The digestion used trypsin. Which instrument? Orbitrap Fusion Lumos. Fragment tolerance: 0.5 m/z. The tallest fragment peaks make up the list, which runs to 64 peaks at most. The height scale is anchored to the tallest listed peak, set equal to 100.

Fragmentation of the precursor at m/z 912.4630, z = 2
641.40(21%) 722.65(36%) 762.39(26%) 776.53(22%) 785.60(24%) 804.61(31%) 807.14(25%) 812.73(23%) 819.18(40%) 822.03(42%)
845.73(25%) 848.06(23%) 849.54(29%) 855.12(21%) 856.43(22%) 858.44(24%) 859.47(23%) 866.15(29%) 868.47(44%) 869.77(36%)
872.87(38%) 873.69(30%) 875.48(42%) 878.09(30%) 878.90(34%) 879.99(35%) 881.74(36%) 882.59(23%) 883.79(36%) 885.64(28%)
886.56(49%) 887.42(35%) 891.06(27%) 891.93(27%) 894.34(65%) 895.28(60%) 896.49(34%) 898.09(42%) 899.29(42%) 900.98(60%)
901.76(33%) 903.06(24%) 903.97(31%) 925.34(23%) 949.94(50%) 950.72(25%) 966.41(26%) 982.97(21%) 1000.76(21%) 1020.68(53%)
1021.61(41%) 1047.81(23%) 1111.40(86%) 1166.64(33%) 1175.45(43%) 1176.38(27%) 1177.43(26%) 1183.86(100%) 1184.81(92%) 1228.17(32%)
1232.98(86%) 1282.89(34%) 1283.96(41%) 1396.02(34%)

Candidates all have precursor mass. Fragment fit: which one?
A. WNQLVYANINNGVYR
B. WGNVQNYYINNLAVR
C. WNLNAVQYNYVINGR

Option A: WNQLVYANINNGVYR. Looking at matched b and y ions, we get 11 for A, 1 for B and 2 for C.

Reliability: 0.99
Fragment assignments: {"b5": 641.40, "y6": 722.65, "a6": 776.53, "b6": 804.61, "b7": 875.48, "y8": 949.94, "y9": 1020.68, "y9 M+1": 1021.61, "y10": 1183.86, "y10 M+1": 1184.81, "y11": 1282.89, "y12": 1396.02}